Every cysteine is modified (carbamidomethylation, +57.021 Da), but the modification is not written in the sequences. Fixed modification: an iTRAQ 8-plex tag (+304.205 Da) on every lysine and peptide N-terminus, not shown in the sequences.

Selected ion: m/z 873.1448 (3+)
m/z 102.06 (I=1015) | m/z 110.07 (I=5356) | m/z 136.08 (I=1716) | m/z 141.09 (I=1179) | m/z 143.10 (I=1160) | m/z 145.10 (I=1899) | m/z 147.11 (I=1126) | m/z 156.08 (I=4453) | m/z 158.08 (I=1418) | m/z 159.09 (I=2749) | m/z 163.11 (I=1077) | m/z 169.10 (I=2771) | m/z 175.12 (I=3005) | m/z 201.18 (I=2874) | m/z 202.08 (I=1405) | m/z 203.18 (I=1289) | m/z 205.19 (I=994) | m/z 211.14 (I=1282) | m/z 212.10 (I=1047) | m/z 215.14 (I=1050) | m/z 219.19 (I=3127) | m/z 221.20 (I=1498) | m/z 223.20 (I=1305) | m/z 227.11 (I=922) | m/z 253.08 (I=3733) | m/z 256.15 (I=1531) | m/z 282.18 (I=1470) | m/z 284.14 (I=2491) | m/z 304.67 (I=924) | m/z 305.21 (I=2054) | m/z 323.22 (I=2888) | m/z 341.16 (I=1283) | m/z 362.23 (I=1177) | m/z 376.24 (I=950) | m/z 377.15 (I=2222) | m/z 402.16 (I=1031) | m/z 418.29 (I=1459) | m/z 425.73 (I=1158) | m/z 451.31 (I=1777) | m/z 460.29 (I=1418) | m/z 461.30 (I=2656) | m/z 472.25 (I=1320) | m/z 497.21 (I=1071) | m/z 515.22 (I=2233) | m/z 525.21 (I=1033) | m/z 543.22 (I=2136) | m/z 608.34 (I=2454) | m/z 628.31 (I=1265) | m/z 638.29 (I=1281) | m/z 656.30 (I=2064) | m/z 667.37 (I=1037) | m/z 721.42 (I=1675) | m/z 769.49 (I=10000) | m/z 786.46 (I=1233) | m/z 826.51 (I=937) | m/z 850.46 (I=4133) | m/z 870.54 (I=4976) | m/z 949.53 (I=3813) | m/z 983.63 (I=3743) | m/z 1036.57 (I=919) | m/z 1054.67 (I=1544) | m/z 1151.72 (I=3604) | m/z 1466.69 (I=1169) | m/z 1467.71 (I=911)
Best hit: GVM[Oxidation]LEVSNSDNPALTPLVTALR
Certainty: near certain
Modifications: oxidation on M3
Chemical formula: C106[13C]7H193N30[15N]O37S
Precursor mass error: +1.0 ppm
Explained intensity: 39%
Backbone bonds with an ion: 14 of 21
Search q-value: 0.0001
Source protein: Carbonic anhydrase (L7VX65)
Residues: 165-186
Observed mass: 2616.413 Da
Termini: one end was not made by the enzyme
Order not shown by the fragments: N8-N11, P16-V18, T19-L21
Explained peaks:
m/z 102.06 (I=1015) (immonium E) | m/z 110.07 (I=5356) (?) | m/z 136.08 (I=1716) (?) | m/z 141.09 (I=1179) (?) | m/z 143.10 (I=1160) (?) | m/z 145.10 (I=1899) (?) | m/z 147.11 (I=1126) (?) | m/z 156.08 (I=4453) (?) | m/z 158.08 (I=1418) (?) | m/z 159.09 (I=2749) (?) | m/z 163.11 (I=1077) (?) | m/z 169.10 (I=2771) (?) | m/z 175.12 (I=3005) (y1) | m/z 201.18 (I=2874) (?) | m/z 202.08 (I=1405) (?) | m/z 203.18 (I=1289) (?) | m/z 205.19 (I=994) (?) | m/z 211.14 (I=1282) (?) | m/z 212.10 (I=1047) (?) | m/z 215.14 (I=1050) (?) | m/z 219.19 (I=3127) (?) | m/z 221.20 (I=1498) (?) | m/z 223.20 (I=1305) (?) | m/z 227.11 (I=922) (?) | m/z 253.08 (I=3733) (?) | m/z 256.15 (I=1531) (?) | m/z 282.18 (I=1470) (internal PAL) | m/z 284.14 (I=2491) (?) | m/z 304.67 (I=924) (?) | m/z 305.21 (I=2054) (?) | m/z 323.22 (I=2888) (?) | m/z 341.16 (I=1283) (?) | m/z 362.23 (I=1177) (b1) | m/z 376.24 (I=950) (y7-18(2+)) | m/z 377.15 (I=2222) (?) | m/z 402.16 (I=1031) (?) | m/z 418.29 (I=1459) (?) | m/z 425.73 (I=1158) (?) | m/z 451.31 (I=1777) (?) | m/z 460.29 (I=1418) (y4) | m/z 461.30 (I=2656) (b2) | m/z 472.25 (I=1320) (?) | m/z 497.21 (I=1071) (?) | m/z 515.22 (I=2233) (?) | m/z 525.21 (I=1033) (?) | m/z 543.22 (I=2136) (?) | m/z 608.34 (I=2454) (b3) | m/z 628.31 (I=1265) (?) | m/z 638.29 (I=1281) (?) | m/z 656.30 (I=2064) (?) | m/z 667.37 (I=1037) (?) | m/z 721.42 (I=1675) (b4) | m/z 769.49 (I=10000) (y7) | m/z 786.46 (I=1233) (b5-64) | m/z 826.51 (I=937) (?) | m/z 850.46 (I=4133) (b5) | m/z 870.54 (I=4976) (y8) | m/z 949.53 (I=3813) (b6) | m/z 983.63 (I=3743) (y9) | m/z 1036.57 (I=919) (b7) | m/z 1054.67 (I=1544) (y10) | m/z 1151.72 (I=3604) (y11) | m/z 1466.69 (I=1169) (b11) | m/z 1467.71 (I=911) (?)

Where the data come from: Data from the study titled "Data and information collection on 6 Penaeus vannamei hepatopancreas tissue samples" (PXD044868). Origin (species): Penaeus vannamei. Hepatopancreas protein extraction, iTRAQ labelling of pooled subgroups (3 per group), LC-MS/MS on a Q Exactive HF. Proteolytic enzyme: trypsin. Which instrument? Q Exactive HF.